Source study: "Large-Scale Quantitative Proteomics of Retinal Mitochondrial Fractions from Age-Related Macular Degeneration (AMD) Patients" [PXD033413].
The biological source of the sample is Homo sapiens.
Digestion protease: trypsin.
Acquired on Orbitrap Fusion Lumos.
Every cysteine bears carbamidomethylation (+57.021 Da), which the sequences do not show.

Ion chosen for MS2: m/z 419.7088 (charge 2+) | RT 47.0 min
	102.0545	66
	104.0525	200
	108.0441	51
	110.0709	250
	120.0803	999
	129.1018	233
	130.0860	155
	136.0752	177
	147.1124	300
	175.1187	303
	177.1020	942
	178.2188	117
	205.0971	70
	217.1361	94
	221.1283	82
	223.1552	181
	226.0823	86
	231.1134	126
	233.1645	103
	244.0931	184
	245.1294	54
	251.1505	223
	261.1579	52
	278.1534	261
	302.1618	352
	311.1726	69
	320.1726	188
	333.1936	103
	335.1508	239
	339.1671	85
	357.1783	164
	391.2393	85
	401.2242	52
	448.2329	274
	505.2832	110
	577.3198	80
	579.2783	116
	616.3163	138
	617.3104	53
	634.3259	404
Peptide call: GFENIMK - 99%
Modifications: none
Precursor mass error: -2.9 ppm
Bonds covered: 5 of 6
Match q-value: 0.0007
Source protein: Transmembrane protein 214 (TMEM214, Q6NUQ4)
Protein's organism: Homo sapiens
Fragment ions:
ion	m/z
imm. E	102.0545
imm. M	104.0525
imm. F	120.0803
y1-H2O+	129.1018
y1-NH3+	130.0860
y1+	147.1124
a2+	177.1020
b2+	205.0971
int. EN-H2O	226.0823
int. EN	244.0931
y2+	278.1534
int. ENI-H2O	339.1671
int. ENI	357.1783
y3+	391.2393
y4+	505.2832
y5-H2O+	616.3163
y5+	634.3259